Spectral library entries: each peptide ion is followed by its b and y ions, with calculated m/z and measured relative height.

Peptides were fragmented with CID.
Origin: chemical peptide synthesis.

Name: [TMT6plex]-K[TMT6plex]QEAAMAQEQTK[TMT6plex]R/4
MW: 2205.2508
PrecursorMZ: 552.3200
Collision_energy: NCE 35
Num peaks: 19
175.12 7 y1
294.22 14 b1^2+
358.25 21 b2^2+
381.25 100 y4^2+
422.77 93 b3^2+
458.29 50 b4^2+
493.81 64 b5^2+
559.33 50 b6^2+
587.43 7 b1
594.84 86 b7^2+
610.83 14 y8^2+
646.35 29 y9^2+
658.87 79 b8^2+
678.05 100 b12^3+
681.87 86 y10^2+
723.39 100 b9^2+
746.39 14 y11^2+
787.42 14 b10^2+
810.42 36 y12^2+

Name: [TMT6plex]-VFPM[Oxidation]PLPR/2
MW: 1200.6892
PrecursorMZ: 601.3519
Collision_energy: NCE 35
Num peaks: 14
175.12 2 y1
272.17 8 y2
329.24 73 b1
363.70 1 y6^2+
437.24 2 y7^2+
476.31 65 b2
482.31 19 y4
573.36 100 b3
629.34 3 y5
720.40 28 b4
726.40 38 y6
873.47 48 y7
930.53 23 b6
1027.58 2 b7

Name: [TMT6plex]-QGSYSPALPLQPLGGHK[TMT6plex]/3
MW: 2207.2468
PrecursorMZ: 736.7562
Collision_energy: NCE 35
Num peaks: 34
257.17 3 y2^2+
285.68 2 y3^2+
314.19 5 y4^2+
358.23 2 b1
370.73 2 y5^2+
376.28 16 y1
415.25 2 b2
419.26 32 y6^2+
483.29 9 y7^2+
502.28 3 b3
513.33 10 y2
539.83 1 y8^2+
570.36 26 y3
588.36 60 y9^2+
627.38 22 y4
644.90 5 y10^2+
665.35 7 b4
680.42 1 y11^2+
728.95 3 y12^2+
740.46 3 y5
752.38 14 b5
772.46 2 y13^2+
837.51 100 y6
853.99 2 y14^2+
917.00 4 b16^2+
920.47 26 b7
926.02 2 y16^2+
965.57 4 y7
1033.55 97 b8
1078.66 3 y8
1130.60 3 b9
1175.71 16 y9
1243.69 8 b10
1371.75 16 b11

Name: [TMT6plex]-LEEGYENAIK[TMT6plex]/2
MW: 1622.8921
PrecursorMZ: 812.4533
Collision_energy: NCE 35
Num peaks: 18
343.25 37 b1
376.28 100 y1
472.30 73 b2
489.36 41 y2
560.40 29 y3
601.34 73 b3
641.33 1 y9^2+
658.36 35 b4
674.44 67 y4
821.42 28 b5
950.47 62 b6
966.55 22 y6
1023.57 91 y7
1064.51 41 b7
1135.55 75 b8
1152.61 49 y8
1248.63 68 b9
1281.65 43 y9

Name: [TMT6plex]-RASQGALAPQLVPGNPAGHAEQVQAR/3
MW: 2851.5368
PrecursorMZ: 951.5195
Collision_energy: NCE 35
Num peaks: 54
374.21 1 y3
400.73 1 b6^2+
457.31 3 b2
469.74 1 y8^2+
473.28 2 y4
492.79 7 b8^2+
541.32 2 b9^2+
582.30 9 y11^2+
601.34 5 y5
605.35 39 b10^2+
639.32 4 y12^2+
661.89 64 b11^2+
667.83 1 y13^2+
711.42 100 b12^2+
716.36 71 y14^2+
730.38 5 y6
759.95 2 b13^2+
765.89 5 y15^2+
788.46 1 b14^2+
800.46 2 b6
801.42 9 y7
822.43 2 y16^2+
845.48 22 b15^2+
886.46 2 y17^2+
894.01 2 b16^2+
913.54 7 b7
929.53 17 b17^2+
934.99 11 y18^2+
938.48 5 y8
958.04 1 b18^2+
970.51 1 y19^2+
984.58 25 b8
995.50 10 y9
1026.57 3 b19^2+
1027.05 4 y20^2+
1062.09 4 b20^2+
1066.54 3 y10
1126.61 5 b21^2+
1163.59 22 y11
1190.64 4 b22^2+
1209.69 4 b10
1234.14 1 y25^2+
1240.17 1 b23^2+
1277.63 2 y12
1304.20 2 b24^2+
1322.77 6 b11
1334.66 4 y13
1339.72 4 b25^2+
1421.84 41 b12
1431.71 85 y14
1530.78 3 y15
1575.92 1 b14
1689.96 5 b15
1868.97 1 y18

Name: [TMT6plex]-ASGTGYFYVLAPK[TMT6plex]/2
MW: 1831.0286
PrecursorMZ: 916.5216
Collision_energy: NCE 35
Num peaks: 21
301.21 3 b1
376.28 17 y1
388.24 3 b2
445.26 3 b3
473.33 100 y2
544.37 23 y3
546.31 5 b4
603.33 8 b5
657.45 19 y4
756.52 11 y5
766.39 30 b6
1066.65 9 y7
1076.53 29 b8
1175.59 39 b9
1229.71 3 y8
1286.73 4 y9
1288.68 43 b10
1359.71 62 b11
1387.78 1 y10
1444.80 2 y11
1531.84 3 y12

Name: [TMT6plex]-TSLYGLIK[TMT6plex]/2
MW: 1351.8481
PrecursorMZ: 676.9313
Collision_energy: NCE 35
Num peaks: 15
330.24 2 y4^2+
331.22 24 b1
376.28 79 y1
418.25 39 b2
489.36 51 y2
531.33 62 b3
602.44 19 y3
659.47 100 y4
694.40 47 b4
751.42 37 b5
822.53 93 y5
864.50 66 b6
935.61 29 y6
977.59 58 b7
1022.64 56 y7